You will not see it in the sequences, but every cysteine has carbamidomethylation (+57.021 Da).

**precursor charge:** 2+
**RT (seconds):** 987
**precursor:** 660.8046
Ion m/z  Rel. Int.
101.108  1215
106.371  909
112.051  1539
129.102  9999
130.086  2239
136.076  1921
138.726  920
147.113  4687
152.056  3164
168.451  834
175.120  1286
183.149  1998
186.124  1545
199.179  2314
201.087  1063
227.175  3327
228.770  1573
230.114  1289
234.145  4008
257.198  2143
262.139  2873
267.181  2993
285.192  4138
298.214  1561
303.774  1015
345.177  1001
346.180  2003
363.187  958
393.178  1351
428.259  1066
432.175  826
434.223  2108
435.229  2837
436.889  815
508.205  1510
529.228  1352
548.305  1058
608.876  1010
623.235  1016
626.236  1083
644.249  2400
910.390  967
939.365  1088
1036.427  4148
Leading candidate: KGVPSTQDDMDK - fairly high, 90%
PTMs: none; Elemental formula: C53H89N15O22S; Backbone bonds with an ion: 8 of 11; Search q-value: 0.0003; Protein match: LD30155p (lost, Q9VN21); Protein positions: 430-441; Observed mass: 1319.595 Da; Residues the ladder does not order: K1-G2, S5-Q7
Explained peaks: 147.113 y(1), 262.139 y(2), 393.178 y(3), 508.205 y(4), 623.235 y(5), 939.365 y(8), 1036.427 y(9), 186.124 b(2), 285.192 b(3), 129.102 y(1)-H2O, 130.086 y(1)-NH3, 267.181 b(3)-H2O, 101.108 a(1), 257.198 a(3), 432.175 int(STQD), 529.228 int(PSTQD), 644.249 int(PSTQDD)

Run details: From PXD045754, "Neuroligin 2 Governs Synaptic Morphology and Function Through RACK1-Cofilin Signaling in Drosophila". Origin (species): Drosophila melanogaster. Sample conditions: extract: affinity pull-down. The digesting enzyme was trypsin. Which instrument and fragmentation? Q Exactive and HCD.